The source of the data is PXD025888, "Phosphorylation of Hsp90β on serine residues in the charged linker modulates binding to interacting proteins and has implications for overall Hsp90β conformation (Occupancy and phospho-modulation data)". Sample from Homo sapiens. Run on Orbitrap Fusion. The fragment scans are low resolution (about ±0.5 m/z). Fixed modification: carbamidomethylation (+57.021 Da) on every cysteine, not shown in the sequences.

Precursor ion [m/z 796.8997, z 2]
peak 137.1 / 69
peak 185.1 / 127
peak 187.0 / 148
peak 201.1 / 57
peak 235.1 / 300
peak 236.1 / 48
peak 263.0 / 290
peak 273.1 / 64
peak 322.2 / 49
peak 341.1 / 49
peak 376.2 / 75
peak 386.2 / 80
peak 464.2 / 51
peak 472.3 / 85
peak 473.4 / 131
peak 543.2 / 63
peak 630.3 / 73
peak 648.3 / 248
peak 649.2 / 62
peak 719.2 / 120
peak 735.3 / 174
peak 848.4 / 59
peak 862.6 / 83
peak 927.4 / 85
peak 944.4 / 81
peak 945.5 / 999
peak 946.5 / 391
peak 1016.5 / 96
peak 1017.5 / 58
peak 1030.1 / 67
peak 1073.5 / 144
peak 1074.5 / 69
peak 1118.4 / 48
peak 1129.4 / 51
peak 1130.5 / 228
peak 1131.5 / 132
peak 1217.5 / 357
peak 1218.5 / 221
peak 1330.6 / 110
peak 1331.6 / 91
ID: MMLSGGAPLSPQTHR[Label:13C(6)15N(4)] [99%]
Formula: C60[13C]6H111N17[15N]4O20S2
Calculated monoisotopic mass: 1591.7838 Da
Precursor error: +0.6 ppm
Matched intensity: 78%
Protein match: Long-chain-fatty-acid--CoA ligase 4 (ACSL4, O60488)
Protein positions: 438-452
Taxon: Homo sapiens
Neutral mass: 1591.785 Da
Fragment assignments: y8 = 945.5, y8 13C = 946.5, y12 = 1217.5, a2 = 235.1, b2 = 263.0, y5 or b7 = 648.3, y11 = 1130.5, y12 13C = 1218.5, y6 = 735.3, y10 = 1073.5, y11 13C = 1131.5, y8(2+) = 473.4, y1 = 185.1, y13 = 1330.6, y9 = 1016.5, y13 13C = 1331.6, b10-18 = 927.4, b3 = 376.2, y10 13C = 1074.5, y7 = 848.4, y9 13C = 1017.5, y8-18(2+) = 464.2, y2 = 322.2